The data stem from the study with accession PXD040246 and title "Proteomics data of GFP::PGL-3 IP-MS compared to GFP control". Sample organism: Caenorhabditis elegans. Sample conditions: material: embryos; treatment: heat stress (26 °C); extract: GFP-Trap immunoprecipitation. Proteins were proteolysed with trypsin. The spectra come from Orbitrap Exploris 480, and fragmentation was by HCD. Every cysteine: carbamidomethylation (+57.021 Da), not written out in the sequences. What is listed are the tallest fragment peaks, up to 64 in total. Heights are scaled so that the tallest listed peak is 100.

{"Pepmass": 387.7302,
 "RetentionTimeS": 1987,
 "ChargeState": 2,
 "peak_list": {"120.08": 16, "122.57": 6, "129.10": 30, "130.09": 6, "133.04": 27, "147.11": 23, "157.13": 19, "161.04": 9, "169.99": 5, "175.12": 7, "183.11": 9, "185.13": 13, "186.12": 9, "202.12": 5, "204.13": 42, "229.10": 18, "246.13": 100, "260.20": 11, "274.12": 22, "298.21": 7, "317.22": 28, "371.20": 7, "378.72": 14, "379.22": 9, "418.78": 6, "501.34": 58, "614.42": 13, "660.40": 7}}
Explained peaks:
mz,ion
147.11,y1
204.13,y2
317.22,y3
501.34,y5
614.42,y6
274.12,b2
129.10,y1-18
130.09,y1-17
186.12,y2-18
133.04,a1
246.13,a2
378.72,precursor-18^2
379.22,precursor-17^2
157.13,internal IA-28
185.13,internal IA
298.21,internal LIA
Peptide matches:
1. CLIALGK (very strong)
Formula: C34H63N9O9S
Theoretical neutral mass: 773.4469 Da
Precursor mass error: -1.4 ppm
Share of listed intensity explained: 80%
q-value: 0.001
Order not fixed by the main ion series: I3-A4